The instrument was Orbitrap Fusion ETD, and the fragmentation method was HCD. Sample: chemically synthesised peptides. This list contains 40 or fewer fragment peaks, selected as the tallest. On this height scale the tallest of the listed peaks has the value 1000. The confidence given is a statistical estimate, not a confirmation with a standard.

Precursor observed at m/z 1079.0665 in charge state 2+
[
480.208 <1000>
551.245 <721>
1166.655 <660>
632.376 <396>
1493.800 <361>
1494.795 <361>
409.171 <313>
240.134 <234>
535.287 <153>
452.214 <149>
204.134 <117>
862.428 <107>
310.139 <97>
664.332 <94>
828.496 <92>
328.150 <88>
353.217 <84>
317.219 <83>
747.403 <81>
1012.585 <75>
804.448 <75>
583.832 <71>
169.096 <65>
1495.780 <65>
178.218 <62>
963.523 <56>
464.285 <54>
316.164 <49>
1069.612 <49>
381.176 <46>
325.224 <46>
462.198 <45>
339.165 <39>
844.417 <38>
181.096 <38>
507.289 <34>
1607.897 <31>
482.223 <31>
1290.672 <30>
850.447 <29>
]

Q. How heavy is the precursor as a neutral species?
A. The neutral mass is 2156.118 Da, from (m/z − 1.00728) × 2.

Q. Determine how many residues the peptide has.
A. The peptide is 22 residues long.

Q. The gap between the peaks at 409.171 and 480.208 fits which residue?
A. The observed gap, 71.037, agrees with the residue mass of alanine (A), 71.037.

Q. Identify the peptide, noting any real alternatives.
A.
* (-17.03)-QEAPAALPTEPGPSPVPAFLGK (confident)

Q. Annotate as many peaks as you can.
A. 169.096: int(AP), 204.134: y2, 240.134: int(APA), 310.139: int(PTE-18), 316.164: int(PAF), 317.219: y3, 328.150: int(PTE), 339.165: int(PGPS), 353.217: int(PAAL), 381.176: a4, 409.171: b4, 452.214: a5, 462.198: b5-18, 464.285: y4, 480.208: b5, 482.223: int(PTEPG), 535.287: int(PGPSPV), 551.245: b6, 583.832: y12^2+, 632.376: y6, 664.332: b7, 747.403: y15^2+, 828.496: y8, 844.417: b9-18, 862.428: b9, 1012.585: y10, 1069.612: y11, 1166.655: y12, 1493.800: y15, 1494.795: y15 iso1, 1495.780: y15 iso2